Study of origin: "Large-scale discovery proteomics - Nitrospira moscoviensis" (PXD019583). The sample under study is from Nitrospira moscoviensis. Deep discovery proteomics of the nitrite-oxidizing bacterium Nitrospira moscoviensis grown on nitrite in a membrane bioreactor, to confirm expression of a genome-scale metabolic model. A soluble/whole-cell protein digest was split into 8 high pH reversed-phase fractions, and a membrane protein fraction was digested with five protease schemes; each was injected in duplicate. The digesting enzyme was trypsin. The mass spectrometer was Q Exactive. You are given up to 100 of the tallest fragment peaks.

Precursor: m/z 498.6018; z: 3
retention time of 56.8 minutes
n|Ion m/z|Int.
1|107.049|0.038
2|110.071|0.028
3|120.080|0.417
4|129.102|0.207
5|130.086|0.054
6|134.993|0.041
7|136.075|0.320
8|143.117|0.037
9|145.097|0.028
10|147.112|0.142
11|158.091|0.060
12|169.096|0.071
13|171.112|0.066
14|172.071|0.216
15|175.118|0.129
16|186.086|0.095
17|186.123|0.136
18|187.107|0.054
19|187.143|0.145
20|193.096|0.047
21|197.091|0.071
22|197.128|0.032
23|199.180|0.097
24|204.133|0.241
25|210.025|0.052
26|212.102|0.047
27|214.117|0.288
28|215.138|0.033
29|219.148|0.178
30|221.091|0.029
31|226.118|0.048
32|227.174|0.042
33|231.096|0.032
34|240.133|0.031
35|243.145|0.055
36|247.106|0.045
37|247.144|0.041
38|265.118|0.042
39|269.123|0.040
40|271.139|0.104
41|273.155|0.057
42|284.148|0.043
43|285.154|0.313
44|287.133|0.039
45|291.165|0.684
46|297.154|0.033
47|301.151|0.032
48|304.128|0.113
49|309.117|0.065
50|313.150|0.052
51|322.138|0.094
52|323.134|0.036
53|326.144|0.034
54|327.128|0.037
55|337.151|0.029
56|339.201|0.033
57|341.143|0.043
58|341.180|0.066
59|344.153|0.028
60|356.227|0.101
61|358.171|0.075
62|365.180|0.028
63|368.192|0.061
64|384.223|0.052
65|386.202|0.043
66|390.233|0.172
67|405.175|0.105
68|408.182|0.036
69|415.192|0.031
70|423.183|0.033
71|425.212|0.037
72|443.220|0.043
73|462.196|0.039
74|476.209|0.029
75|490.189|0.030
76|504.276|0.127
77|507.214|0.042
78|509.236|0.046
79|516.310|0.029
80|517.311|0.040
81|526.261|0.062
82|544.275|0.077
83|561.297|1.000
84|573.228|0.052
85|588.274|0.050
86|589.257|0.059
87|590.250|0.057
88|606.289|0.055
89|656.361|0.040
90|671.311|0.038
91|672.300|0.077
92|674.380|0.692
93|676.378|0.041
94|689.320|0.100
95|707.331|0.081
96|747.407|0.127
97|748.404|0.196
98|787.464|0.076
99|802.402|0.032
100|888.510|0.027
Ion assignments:
m/z 147.112: y1 +K
m/z 204.133: y2 +G
m/z 291.165: y3 +S
m/z 390.233: y4 +V
m/z 504.276: y5 +N
m/z 561.297: y6 +G
m/z 674.380: y7 +L
m/z 787.464: y8 +I
m/z 888.510: y9 +T
m/z 214.117: b2 +VN
m/z 285.154: b3 +A
m/z 386.202: b4 +T
m/z 443.220: b5 +G
m/z 606.289: b6 +Y
m/z 707.331: b7 +T
m/z 129.102: y1-H2O
m/z 130.086: y1-NH3
m/z 187.107: y2-NH3
m/z 273.155: y3-H2O
m/z 544.275: y6-NH3
m/z 197.091: b2-NH3
m/z 368.192: b4-H2O
m/z 425.212: b5-H2O
m/z 588.274: b6-H2O
m/z 589.257: b6-NH3
m/z 689.320: b7-H2O
m/z 802.402: b8-H2O
m/z 186.123: a2
m/z 143.117: int LG-CO
m/z 158.091: int NA-CO
m/z 171.112: int LG
m/z 172.071: int GN
m/z 186.086: int NA
m/z 187.143: int TI-CO
m/z 193.096: int GY-CO
m/z 197.128: int TI-H2O
m/z 199.180: int IL-CO
m/z 215.138: int TI
m/z 221.091: int GY
m/z 227.174: int IL
m/z 247.106: int YT-H2O
m/z 265.118: int YT
m/z 269.123: int NAT-H2O
m/z 271.139: int GNV
m/z 287.133: int NAT
m/z 301.151: int NVS
m/z 304.128: int TGY-H2O
m/z 322.138: int TGY
m/z 344.153: int NATG
m/z 358.171: int GNVS
m/z 384.223: int LGNV
m/z 423.183: int TGYT
m/z 136.075: imm Y
Best candidate: VNATGYTILGNVSGK (prob. 99%)
Theoretical neutral mass: 1492.7886 Da; Precursor mass error: -3.3 ppm; Matched intensity: 70%; Cleavages seen: 13 of 14; Protein: Nitrogen regulatory protein P-II (NITMOv2_3003, A0A0K2GEN6); Protein's organism: Nitrospira moscoviensis; Measured neutral mass: 1492.784 Da; Order not shown by the fragments: V1-N2